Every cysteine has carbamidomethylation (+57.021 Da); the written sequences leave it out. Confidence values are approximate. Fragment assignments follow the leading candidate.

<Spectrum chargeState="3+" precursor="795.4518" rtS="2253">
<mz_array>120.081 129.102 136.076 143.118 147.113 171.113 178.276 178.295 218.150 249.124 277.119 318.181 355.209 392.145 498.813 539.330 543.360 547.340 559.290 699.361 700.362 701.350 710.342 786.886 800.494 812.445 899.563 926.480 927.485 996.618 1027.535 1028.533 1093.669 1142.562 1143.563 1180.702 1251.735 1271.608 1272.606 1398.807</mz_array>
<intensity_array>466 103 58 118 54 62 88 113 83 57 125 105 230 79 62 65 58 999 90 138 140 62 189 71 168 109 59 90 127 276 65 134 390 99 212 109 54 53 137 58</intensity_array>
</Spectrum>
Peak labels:
ion	m/z
Imm-F	120.08
int VFA	318.18
y10^2	498.81
y5	543.36
y11^2	547.34
b6	559.29
y8	800.49
y9	899.56
y10	996.62
y11	1093.67
y12	1180.70
y13	1251.74
y14	1398.81
Possible peptides:
1) GMLTGVIAGSVFASPPVGSILAAIR | highly likely
Formula: C108H182N28O30S; Monoisotopic mass: 2383.3297 Da; Matched intensity: 50%; Cleavages seen: 9 of 24; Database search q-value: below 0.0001; Source protein: Triokinase/FMN cyclase (Tkfc, Q8VC30); Protein positions: 70-94; Protein's organism: Mus musculus; Precursor neutral mass: 2383.334 Da; Stretches of unproven order: G1-V6, I7-V11, G18-I20, L21-R25

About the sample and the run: The sample material stems from Mus musculus. The protein sample was treated with trypsin for digestion. Mass spectrometer: LTQ Orbitrap Elite. Fragmentation method: HCD.